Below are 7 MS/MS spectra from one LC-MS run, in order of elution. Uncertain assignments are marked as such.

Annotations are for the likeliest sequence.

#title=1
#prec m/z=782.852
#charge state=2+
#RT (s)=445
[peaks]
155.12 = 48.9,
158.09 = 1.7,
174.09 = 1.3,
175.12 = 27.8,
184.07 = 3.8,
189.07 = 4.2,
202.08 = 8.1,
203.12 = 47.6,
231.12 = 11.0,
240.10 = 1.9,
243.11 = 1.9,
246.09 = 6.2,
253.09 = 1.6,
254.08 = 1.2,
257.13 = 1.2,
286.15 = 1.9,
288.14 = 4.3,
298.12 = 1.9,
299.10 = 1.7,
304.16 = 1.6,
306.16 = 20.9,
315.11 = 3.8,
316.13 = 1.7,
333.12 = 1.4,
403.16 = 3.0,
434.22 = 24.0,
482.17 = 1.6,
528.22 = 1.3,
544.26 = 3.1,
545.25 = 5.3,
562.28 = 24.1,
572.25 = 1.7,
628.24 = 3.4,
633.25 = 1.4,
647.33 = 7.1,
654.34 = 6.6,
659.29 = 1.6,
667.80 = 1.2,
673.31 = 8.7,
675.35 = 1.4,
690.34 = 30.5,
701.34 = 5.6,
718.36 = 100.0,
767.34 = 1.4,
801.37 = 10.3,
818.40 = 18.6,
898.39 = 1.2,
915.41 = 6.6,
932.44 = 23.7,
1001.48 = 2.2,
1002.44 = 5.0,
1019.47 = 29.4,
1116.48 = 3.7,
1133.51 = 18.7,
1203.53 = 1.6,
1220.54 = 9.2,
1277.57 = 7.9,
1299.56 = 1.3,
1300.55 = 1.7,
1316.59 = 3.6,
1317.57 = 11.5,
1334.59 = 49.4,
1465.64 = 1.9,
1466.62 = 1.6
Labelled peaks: 158.09: y1-17, 174.09: int SN-28, 175.12: y1, 184.07: int SN-18, 189.07: int MG, 202.08: int SN, 203.12: a2, 231.12: b2, 243.11: int NQ, 246.09: int MGG, 257.13: int QQ, 288.14: b3, 298.12: int NSN-18, 306.16: y2, 316.13: int NSN, 333.12: int MGGS, 403.16: int SNSN, 434.22: y3, 528.22: b6-18, 544.26: y4-18, 545.25: y4-17, 562.28: y4, 667.80: y12^2, 673.31: y5-17, 690.34: y5, 801.37: y6-17, 818.40: y6, 915.41: y7-17, 932.44: y7, 1002.44: y8-17, 1019.47: y8, 1116.48: y9-17, 1133.51: y9, 1203.53: y10-17, 1220.54: y10, 1277.57: y11, 1316.59: y12-18, 1317.57: y12-17, 1334.59: y12, 1465.64: y13
Candidate: VMGGSNSNQQQQMR [99%]
Mods: none
Elemental formula: C59H101N23O23S2
Monoisotopic mass: 1563.6882 Da
Protein's organism: Homo sapiens
Precursor neutral mass: 1563.689 Da
Termini: one end was not made by the enzyme

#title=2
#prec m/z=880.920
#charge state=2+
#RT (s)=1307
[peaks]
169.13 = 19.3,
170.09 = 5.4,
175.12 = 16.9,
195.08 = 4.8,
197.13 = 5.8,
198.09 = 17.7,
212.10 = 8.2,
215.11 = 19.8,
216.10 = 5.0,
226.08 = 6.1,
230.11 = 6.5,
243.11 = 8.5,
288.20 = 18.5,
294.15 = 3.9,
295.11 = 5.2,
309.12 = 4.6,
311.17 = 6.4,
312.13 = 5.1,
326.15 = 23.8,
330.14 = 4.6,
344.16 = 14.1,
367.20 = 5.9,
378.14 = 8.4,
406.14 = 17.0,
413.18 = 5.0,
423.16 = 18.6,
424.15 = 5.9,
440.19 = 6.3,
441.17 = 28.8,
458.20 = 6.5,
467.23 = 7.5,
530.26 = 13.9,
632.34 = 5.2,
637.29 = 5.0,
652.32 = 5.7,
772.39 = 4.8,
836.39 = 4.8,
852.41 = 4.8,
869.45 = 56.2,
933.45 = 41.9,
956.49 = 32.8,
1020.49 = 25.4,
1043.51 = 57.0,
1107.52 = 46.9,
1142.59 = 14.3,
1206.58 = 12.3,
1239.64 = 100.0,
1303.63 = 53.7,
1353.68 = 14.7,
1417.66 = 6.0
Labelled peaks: 169.13: int PV-28, 175.12: y1, 197.13: int PV, 198.09: b3-18, 212.10: int NP, 215.11: int QN-28, 216.10: b3, 230.11: int TQ, 243.11: int QN, 288.20: y2, 311.17: int NPV, 326.15: b4-18, 344.16: b4, 440.19: b5-18, 441.17: b5-17, 458.20: b5, 467.23: y8^2, 632.34: y5, 637.29: b7-17, 652.32: y12^2, 836.39: y7, 852.41: y16^2, 869.45: y8-64, 933.45: y8, 956.49: y9-64, 1020.49: y9, 1043.51: y10-64, 1107.52: y10, 1142.59: y11-64, 1206.58: y11, 1239.64: y12-64, 1303.63: y12, 1353.68: y13-64, 1417.66: y13
Candidate: GGTQNPVSSPGM[Oxidation]SQELR [95%] or GGTQNPVSSP[Oxidation]GMSQELR [5%]
These differ only in where the modification sits.
Mods: oxidation on M12
Elemental formula: C70H117N23O28S
Monoisotopic mass: 1759.8159 Da
Protein's organism: Homo sapiens
Precursor neutral mass: 1759.825 Da
Termini: one end was not made by the enzyme

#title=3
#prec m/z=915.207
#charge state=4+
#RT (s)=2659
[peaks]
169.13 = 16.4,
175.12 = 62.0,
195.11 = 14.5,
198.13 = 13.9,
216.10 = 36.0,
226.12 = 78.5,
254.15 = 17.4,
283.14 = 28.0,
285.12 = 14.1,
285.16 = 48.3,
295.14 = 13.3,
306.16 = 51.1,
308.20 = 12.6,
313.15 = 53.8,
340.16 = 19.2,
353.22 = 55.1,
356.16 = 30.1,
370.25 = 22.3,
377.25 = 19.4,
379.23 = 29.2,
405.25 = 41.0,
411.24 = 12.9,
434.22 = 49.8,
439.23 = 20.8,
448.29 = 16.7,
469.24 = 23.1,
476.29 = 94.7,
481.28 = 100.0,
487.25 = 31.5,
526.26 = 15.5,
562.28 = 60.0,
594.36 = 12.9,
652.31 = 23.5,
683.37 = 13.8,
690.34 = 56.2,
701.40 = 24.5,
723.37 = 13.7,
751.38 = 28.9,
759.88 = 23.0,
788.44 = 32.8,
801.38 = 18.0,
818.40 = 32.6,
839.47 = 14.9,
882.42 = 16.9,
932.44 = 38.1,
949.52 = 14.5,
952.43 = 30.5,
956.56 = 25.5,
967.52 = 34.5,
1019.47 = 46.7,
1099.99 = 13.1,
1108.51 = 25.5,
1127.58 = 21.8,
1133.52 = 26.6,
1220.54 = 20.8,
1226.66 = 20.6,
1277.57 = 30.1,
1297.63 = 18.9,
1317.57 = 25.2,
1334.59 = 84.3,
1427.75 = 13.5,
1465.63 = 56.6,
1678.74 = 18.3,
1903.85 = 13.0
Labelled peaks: no assignments
Candidate: none found
Precursor neutral mass: 3656.799 Da

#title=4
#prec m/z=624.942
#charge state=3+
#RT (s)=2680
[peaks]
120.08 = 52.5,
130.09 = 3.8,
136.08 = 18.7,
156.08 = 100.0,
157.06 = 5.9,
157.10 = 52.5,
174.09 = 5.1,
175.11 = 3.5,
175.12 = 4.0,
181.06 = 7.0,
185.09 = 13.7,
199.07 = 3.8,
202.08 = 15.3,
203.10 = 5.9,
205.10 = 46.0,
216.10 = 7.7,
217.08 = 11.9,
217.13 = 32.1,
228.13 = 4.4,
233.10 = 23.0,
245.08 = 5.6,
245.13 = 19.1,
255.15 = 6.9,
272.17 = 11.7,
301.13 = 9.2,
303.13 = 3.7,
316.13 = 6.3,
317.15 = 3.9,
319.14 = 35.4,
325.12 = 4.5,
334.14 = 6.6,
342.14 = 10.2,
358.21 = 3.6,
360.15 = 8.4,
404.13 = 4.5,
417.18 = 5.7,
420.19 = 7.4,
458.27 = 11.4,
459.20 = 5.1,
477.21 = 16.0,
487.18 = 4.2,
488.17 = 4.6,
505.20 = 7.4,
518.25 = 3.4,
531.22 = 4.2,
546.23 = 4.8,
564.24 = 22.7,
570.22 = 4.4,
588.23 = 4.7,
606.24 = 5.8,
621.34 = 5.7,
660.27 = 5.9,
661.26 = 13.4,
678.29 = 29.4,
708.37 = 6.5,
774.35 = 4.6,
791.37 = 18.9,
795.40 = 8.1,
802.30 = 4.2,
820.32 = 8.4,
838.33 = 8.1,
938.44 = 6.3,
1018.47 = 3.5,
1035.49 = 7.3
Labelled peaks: 120.08: F immonium, 136.08: Y immonium, 156.08: y1, 174.09: int NS-28, 175.11: int TT-28, 185.09: int TT-18, 202.08: int NS, 203.10: int TT, 205.10: a2, 216.10: int TN, 217.13: int PF-28, 228.13: int LN, 233.10: b2, 245.13: int PF, 301.13: y2-18, 303.13: int TNS, 316.13: b3-18, 317.15: int TTN, 319.14: y2, 334.14: b3, 358.21: int PFL, 360.15: int DPF, 417.18: b4-18, 420.19: y3, 459.20: y4-18, 477.21: y4, 518.25: y9^2, 531.22: b5-18, 546.23: y5-18, 564.24: y5, 660.27: y6-18, 661.26: y6-17, 678.29: y6, 774.35: y7-17, 791.37: y7, 820.32: b8-18, 838.33: b8, 938.44: y8, 1018.47: y9-17, 1035.49: y9
Candidate: TMTTNSSDPFLNSGTYH [99%]
Mods: none
Elemental formula: C79H117N21O30S
Monoisotopic mass: 1871.7996 Da
Protein's organism: Homo sapiens
Precursor neutral mass: 1871.804 Da
Termini: one end was not made by the enzyme

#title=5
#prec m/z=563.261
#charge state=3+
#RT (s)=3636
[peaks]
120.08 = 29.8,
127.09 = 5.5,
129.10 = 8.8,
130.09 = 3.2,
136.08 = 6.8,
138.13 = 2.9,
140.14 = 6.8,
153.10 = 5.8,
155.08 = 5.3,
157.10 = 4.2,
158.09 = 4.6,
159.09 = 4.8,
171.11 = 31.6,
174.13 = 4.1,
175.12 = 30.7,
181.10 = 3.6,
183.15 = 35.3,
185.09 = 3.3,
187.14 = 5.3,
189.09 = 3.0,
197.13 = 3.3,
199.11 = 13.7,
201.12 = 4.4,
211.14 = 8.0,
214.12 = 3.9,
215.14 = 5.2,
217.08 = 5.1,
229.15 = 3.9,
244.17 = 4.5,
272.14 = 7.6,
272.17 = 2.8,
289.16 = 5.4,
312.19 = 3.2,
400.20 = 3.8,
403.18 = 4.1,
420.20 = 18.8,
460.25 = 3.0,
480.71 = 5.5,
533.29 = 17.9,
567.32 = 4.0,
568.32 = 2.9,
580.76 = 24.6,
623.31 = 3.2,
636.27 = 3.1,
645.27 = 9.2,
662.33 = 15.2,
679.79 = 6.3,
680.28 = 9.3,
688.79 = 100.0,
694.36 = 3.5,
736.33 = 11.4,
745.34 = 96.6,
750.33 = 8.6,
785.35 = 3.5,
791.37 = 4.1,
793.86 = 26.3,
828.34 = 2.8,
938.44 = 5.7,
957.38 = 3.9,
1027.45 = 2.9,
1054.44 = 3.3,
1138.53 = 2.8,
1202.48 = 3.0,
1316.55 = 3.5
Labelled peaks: 120.08: F immonium, 158.09: y1-17, 171.11: a2, 175.12: y1, 181.10: b2-18, 183.15: int PL-28, 199.11: b2, 201.12: int LS, 211.14: int PL, 272.14: y2-17, 289.16: y2, 312.19: b3, 403.18: y3-17, 420.20: y3, 533.29: y4, 636.27: y10-18^2, 645.27: y10^2, 662.33: y5, 679.79: y11-18^2, 680.28: y11-17^2, 688.79: y11^2, 736.33: y12-18^2, 745.34: y12^2, 750.33: b7, 785.35: y13-17^2, 791.37: y6, 793.86: y13^2, 938.44: y7, 1138.53: y9
Candidate: TPLSEAEFEEIMNR plus a sodium ion in place of a proton (+21.982 Da), site not determined [90%]
Protein's organism: Homo sapiens
Precursor neutral mass: 1686.761 Da

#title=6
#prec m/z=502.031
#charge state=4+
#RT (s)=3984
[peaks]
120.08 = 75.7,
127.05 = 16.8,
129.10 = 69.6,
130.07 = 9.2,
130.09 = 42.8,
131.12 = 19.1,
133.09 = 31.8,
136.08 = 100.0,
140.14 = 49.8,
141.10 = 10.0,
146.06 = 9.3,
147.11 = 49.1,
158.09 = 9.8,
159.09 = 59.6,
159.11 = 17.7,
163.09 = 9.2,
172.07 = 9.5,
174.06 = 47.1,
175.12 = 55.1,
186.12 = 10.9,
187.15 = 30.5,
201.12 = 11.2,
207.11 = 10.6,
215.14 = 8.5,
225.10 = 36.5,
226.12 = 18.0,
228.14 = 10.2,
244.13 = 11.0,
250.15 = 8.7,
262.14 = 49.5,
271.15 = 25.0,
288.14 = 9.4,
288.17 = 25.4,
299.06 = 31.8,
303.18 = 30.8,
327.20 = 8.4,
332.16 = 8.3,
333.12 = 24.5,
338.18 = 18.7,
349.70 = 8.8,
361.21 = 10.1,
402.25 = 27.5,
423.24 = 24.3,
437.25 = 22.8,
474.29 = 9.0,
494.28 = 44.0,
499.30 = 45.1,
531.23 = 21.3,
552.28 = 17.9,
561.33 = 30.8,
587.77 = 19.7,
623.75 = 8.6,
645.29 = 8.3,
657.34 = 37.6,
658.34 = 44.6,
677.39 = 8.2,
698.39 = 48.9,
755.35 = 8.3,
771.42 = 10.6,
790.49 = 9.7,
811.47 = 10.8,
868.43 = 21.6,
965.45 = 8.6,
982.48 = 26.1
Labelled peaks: 129.10: y1-18, 130.09: y1-17, 147.11: y1, 159.09: W immonium, 244.13: y2-18, 262.14: y2, 327.20: int VLN, 332.16: b2, 338.18: int LHS, 349.70: y6^2, 361.21: y3, 423.24: int VHSV, 437.25: int HSVL, 474.29: y4, 561.33: y5, 698.39: y6, 811.47: y7, 868.43: b7
Candidate: IW[Dioxidation]NVHSVLNVLHSLVDK [85%]
Mods: dioxidation on W2
Elemental formula: C91H145N25O26
Monoisotopic mass: 2004.0793 Da
Protein's organism: Homo sapiens
Precursor neutral mass: 2004.095 Da

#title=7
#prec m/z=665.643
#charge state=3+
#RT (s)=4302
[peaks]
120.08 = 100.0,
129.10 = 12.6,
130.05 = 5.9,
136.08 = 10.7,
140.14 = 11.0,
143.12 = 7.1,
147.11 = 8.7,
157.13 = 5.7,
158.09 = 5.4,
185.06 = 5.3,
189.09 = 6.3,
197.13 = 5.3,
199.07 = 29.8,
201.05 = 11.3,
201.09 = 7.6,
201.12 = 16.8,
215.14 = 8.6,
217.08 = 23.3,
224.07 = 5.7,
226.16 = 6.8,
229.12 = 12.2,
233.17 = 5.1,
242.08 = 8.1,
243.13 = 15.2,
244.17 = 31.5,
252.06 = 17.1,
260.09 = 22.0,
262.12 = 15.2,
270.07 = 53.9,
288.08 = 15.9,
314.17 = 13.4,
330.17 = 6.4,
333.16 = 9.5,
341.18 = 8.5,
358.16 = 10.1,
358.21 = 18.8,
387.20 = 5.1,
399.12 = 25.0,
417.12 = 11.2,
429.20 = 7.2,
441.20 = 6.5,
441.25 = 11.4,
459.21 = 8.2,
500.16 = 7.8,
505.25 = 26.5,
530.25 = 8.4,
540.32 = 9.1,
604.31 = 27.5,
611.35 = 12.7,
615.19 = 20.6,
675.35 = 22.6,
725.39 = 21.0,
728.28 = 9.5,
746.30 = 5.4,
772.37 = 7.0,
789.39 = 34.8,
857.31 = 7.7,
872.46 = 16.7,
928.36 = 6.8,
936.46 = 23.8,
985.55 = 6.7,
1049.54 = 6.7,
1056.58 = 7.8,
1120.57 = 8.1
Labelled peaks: 120.08: F immonium, 129.10: y1-18, 147.11: y1, 189.09: int SE-28, 199.07: int SE-18, 201.05: b2, 201.09: int EA, 201.12: int DL-28, 215.14: int LE-28, 217.08: int SE, 226.16: y2-18, 229.12: int DL, 243.13: int LE, 244.17: y2, 260.09: a3, 262.12: int FN, 270.07: b3-18, 288.08: b3, 314.17: int LEA, 330.17: int TDL, 333.16: int FNA, 341.18: y3-17, 358.16: int DLE, 358.21: y3, 399.12: b4-18, 417.12: b4, 429.20: int DLEA, 459.21: int ETDL, 500.16: b5-18, 505.25: y4, 540.32: y5-64, 604.31: y5, 611.35: y6-64, 615.19: b6-18, 675.35: y6, 725.39: y7-64, 728.28: b7-18, 772.37: y7-17, 789.39: y7, 857.31: b8-18, 872.46: y8-64, 928.36: b9-18, 936.46: y8, 985.55: y9-64, 1049.54: y9, 1056.58: y10-64
Candidate: [Formyl]-GDSETDLEALFNAVM[Oxidation]NPK [85%]
Mods: formylation on the N-terminus and oxidation on M15
Elemental formula: C84H131N21O33S
Monoisotopic mass: 1993.8939 Da
Protein's organism: Homo sapiens
Precursor neutral mass: 1993.907 Da

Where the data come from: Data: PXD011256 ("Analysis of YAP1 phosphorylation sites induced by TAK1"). The specimen is from Homo sapiens. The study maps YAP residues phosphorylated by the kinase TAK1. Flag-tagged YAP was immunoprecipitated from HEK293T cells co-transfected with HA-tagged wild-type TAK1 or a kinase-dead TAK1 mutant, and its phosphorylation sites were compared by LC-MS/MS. Recorded for this sample: strain: HEK293T; material: cells; genotype: Flag-YAP with HA-TAK1 kinase-dead overexpression; extract: anti-Flag immunoprecipitate (YAP). Enzymatic digestion was performed using trypsin. Precursors were fragmented using HCD; instrument: LTQ Orbitrap Elite.